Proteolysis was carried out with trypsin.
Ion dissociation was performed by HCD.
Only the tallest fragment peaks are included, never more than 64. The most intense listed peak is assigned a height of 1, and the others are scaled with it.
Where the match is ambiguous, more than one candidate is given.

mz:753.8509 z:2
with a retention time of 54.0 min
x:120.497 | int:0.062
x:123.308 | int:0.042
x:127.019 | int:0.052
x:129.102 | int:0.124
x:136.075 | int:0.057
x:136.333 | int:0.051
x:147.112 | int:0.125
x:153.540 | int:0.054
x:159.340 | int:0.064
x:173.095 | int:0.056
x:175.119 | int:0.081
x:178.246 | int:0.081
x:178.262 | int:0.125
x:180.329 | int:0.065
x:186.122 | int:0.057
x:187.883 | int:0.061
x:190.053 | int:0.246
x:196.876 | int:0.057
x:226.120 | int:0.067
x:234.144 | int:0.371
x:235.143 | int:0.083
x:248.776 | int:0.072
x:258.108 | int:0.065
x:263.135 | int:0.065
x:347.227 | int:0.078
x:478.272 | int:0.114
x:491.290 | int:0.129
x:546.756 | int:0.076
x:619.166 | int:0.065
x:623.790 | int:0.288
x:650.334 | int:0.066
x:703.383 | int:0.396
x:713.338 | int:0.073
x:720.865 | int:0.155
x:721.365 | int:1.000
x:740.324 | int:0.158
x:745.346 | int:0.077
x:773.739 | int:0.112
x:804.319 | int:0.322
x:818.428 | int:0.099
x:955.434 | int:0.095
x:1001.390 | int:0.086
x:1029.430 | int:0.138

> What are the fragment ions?
147.112 y1, 234.144 y2, 347.227 y3, 478.272 y4, 703.383 y6, 190.053 b1, 804.319 b6, 1029.430 b8, 129.102 y1-18, 740.324 b6-64

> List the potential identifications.
[Acetyl]-M[Oxidation]EQNKDPQMISK, firm, 99%

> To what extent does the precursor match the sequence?
Calculated m/z 753.8500 implies an error of +1.2 ppm.